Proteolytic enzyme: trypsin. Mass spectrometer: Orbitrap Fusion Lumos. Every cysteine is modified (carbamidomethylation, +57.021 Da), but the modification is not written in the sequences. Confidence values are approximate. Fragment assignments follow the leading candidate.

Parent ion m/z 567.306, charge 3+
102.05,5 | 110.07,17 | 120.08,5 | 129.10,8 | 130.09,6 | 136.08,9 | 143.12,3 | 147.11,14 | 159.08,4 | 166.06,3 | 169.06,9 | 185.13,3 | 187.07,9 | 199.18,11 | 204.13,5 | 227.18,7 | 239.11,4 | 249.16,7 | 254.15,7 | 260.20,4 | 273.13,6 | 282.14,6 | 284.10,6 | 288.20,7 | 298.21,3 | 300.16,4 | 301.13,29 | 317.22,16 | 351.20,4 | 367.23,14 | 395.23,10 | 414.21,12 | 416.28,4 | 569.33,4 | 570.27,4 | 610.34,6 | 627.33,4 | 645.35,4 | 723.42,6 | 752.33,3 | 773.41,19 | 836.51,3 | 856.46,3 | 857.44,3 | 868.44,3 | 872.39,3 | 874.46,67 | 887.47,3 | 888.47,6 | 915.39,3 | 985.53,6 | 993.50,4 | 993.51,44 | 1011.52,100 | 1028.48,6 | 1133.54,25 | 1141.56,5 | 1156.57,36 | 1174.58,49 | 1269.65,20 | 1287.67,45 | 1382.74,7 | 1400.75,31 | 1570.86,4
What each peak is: y9 (1011.52) | y8 (874.46) | y10 (1174.58) | y11 (1287.67) | y9-H2O (993.51) | y10-H2O (1156.57) | y12 (1400.75) | YH internal (301.13) | y11-H2O (1269.65) | y7 (773.41) | Imm-H (110.07) | y3 (317.22) | y1 (147.11) | LYH internal (414.21) | LL-CO internal (199.18) | b4-H2O (395.23) | b2-H2O (169.06) | b2 (187.07) | Imm-Y (136.08) | y1-H2O (129.10) | y12-H2O (1382.74) | LL internal (227.18) | y1-NH3 (130.09) | b3-H2O (282.14) | YH-CO internal (273.13) | a1 (102.05) | y14 (1570.86) | b3 (300.16) | a2 (159.08) | y4 (416.28) | y2 (260.20) | HT internal (239.11) | y8-H2O (856.46) | y8-NH3 (857.44)
Possible peptides:
- EGLLLYHTENNVGLK	99%
Modified residues: none | Chemical formula: C76H122N20O24 | Calculated mass: 1698.8941 Da | Explained intensity: 79% | Precursor neutral mass: 1698.896 Da